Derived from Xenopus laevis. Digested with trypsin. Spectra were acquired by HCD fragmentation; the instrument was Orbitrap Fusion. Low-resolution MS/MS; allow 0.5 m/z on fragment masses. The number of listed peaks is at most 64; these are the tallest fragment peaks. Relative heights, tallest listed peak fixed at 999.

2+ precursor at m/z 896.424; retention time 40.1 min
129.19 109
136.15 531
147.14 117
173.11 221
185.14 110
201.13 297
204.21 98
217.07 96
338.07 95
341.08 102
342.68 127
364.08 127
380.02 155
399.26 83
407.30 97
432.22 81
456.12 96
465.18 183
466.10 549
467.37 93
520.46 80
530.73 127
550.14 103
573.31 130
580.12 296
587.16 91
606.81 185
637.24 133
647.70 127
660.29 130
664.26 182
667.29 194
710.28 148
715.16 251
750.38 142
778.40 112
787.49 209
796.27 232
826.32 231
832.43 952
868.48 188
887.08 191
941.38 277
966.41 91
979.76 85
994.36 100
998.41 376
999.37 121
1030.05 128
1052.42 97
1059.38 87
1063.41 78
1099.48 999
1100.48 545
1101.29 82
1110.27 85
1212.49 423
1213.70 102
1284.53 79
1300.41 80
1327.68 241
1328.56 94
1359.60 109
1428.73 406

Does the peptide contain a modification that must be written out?
No, none to report.

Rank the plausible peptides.
SLYTDITGDTSGDYRK
Conf.: 0.99
Close rivals: none in contention

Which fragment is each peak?
* 147.14 = y1
* 466.10 = y3
* 826.32 = y7
* 941.38 = y8
* 998.41 = y9
* 1099.48 = y10
* 550.14 = y10(2+)
* 1212.49 = y11
* 606.81 = y11(2+)
* 1327.68 = y12
* 664.26 = y12(2+)
* 1428.73 = y13
* 796.27 = y14(2+)
* 201.13 = b2
* 364.08 = b3
* 465.18 = b4
* 580.12 = b5
* 966.41 = b9
* 173.11 = a2
* 136.15 = immonium Y
* 999.37 = y9+i
* 1100.48 = y10+i
* 1328.56 = y12+i